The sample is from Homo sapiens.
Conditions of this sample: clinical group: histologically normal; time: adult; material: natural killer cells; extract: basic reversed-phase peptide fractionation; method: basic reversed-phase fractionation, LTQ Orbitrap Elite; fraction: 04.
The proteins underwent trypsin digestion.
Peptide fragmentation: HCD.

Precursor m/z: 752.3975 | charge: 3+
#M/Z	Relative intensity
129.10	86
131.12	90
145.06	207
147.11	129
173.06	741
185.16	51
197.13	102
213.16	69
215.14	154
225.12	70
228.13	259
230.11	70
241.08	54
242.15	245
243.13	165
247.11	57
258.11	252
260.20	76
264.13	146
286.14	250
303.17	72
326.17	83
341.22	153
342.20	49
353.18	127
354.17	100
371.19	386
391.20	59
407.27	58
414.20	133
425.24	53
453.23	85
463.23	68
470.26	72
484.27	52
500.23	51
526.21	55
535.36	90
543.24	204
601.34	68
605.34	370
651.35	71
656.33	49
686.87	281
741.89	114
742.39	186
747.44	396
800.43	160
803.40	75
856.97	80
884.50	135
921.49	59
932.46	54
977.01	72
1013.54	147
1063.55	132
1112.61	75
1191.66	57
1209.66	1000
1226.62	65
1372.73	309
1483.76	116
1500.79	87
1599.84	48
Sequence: (carb)-ELQELVQYPVEHPDKFLK (almost certain, 99%)
PTMs: carbamylation on the N-terminus | Formula: C104H159N25O31 | Mass error: +3.2 ppm | Intensity explained: 89% | Bond coverage: 17 of 17 | Taxon: Homo sapiens
Fragment assignments:
y_1	147.11
y_2	260.20
y_3	407.27
y_4	535.36
y_6	747.44
y_7	884.50
y_8	1013.54
y_9	1112.61
y_10	1209.66
y_10^2	605.34
y_11	1372.73
y_11^2	686.87
y_12	1500.79
y_13	1599.84
y_13^2	800.43
y_14^2	856.97
y_15^2	921.49
b_1	173.06
b_2	286.14
b_3	414.20
b_4	543.24
b_5	656.33
b_13^2	803.40
y_1-H2O	129.10
y_10-H2O	1191.66
y_12-NH3	1483.76
y_12-H2O^2	741.89
y_12-NH3^2	742.39
y_16-NH3^2	977.01
b_4-NH3	526.21
a_1	145.06
LV-CO internal	185.16
PV internal	197.13
LV internal	213.16
EL-CO internal	215.14
EL-H2O internal	225.12
VQ internal	228.13
QE-CO internal	230.11
LQ internal	242.15
EL internal	243.13
QE internal	258.11
PVE internal	326.17
LVQ internal	341.22
ELV internal	342.20
LQE-H2O internal	353.18
LQE internal	371.19
VQY internal	391.20
PVEH internal	463.23
QELV internal	470.26
LQEL internal	484.27
PDKFL internal	601.34